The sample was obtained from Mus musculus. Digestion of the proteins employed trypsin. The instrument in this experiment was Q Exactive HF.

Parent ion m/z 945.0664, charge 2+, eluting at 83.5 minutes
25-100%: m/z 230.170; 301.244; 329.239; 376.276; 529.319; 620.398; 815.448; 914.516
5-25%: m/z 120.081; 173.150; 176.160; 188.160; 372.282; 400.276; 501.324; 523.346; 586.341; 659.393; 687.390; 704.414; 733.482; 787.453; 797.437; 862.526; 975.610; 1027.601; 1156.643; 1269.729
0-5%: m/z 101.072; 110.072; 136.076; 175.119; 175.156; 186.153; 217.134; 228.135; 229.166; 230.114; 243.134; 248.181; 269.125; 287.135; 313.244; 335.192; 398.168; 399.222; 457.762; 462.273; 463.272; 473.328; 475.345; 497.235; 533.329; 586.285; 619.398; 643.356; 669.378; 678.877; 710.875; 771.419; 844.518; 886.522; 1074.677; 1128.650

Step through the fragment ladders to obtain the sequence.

Precursor record: m/z 945.0664 | charge 2+ | neutral mass 1888.118 Da.

Take water plus a proton (19.018) as the start and read the y series from the C-terminus:
y1 376.276: +357.258 = K(+229.16)
y2 523.346: +147.070 = F
y3 620.398: +97.052 = P
y4 733.482: +113.084 = L/I
y5 862.526: +129.044 = E
y6 975.610: +113.084 = L/I
y7 1074.677: +99.067 = V
What remains between the final y ion and the whole peptide (MH+)? 814.45 = a gap of unknown composition

b series, read from the N-terminus, starting from a proton (1.007):
b1 329.239: +328.232 = V with the terminal +229.16
b2 400.276: +71.037 = A
b3 529.319: +129.043 = E
b4 586.341: +57.022 = G
b5 687.390: +101.049 = T
b6 815.448: +128.058 = Q
b7 914.516: +99.068 = V
b8 1027.601: +113.085 = L/I
b9 1156.643: +129.042 = E
b10 1269.729: +113.086 = L/I
From the last b ion to the whole peptide (MH+, less water): 601.39 = a gap of unknown composition

(+229.16)-VAEGTQVLELPFK(+229.16), calculated mass 1888.108 Da, is the peptide that was matched. Caveat: nothing in these steps tells L from I.

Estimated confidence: firm
Peak identities: 230.170 (intact tag), 620.398 (y3), 376.276 (y1), 815.448 (b6), 329.239 (b1), 914.516 (b7), 301.244 (a1), 529.319 (b3), 1156.643 (b9), 400.276 (b2), 733.482 (y4), 1027.601 (b8), 687.390 (b5), 586.341 (b4), 787.453 (a6), 501.324 (a3), 120.081 (immonium F), 523.346 (y2), 975.610 (y6), 1269.729 (b10), 659.393 (a5), 797.437 (b6-H2O), 862.526 (y5), 372.282 (a2), 886.522 (a7), 1128.650 (a9), 287.135 (int GTQ), 243.134 (int LE), 101.072 (immonium Q), 1074.677 (y7), 669.378 (b5-H2O), 230.114 (int TQ), 228.135 (int QV), 844.518 (y5-H2O), 269.125 (int GTQ-H2O)